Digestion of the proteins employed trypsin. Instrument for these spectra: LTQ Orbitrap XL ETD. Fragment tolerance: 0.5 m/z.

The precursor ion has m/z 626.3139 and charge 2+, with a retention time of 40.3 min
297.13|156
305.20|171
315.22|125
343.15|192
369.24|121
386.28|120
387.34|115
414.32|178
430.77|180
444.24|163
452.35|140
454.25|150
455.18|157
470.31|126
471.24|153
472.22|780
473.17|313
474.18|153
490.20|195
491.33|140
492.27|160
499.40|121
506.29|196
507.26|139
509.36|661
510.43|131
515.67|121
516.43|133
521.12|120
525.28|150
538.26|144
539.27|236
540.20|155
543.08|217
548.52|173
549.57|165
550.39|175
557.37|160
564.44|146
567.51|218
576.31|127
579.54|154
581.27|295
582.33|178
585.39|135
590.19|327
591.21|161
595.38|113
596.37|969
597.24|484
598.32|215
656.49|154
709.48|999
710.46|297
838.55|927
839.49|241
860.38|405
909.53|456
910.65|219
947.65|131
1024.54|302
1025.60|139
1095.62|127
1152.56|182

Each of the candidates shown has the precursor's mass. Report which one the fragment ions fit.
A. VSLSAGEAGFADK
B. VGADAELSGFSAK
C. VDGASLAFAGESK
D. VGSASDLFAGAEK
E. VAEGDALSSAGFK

B (VGADAELSGFSAK). Count the b and y ions that match: 5 for A, 18 for B, 8 for C, 5 for D and 8 for E.

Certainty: 0.99
Peak identities: 305.20 y3, 315.22 a4, 343.15 b4, 386.28 a5, 414.32 b5, 452.35 y4, 492.27 y5-NH3, 509.36 y5, 510.43 y5 iso1, 525.28 b6-H2O, 548.52 y11(2+), 596.37 y6, 597.24 y6 iso1, 656.49 b7, 709.48 y7, 710.46 y7 iso1, 838.55 y8, 839.49 y8 iso1, 909.53 y9, 910.65 y9 iso1, 947.65 b10, 1024.54 y10, 1025.60 y10 iso1, 1095.62 y11, 1152.56 y12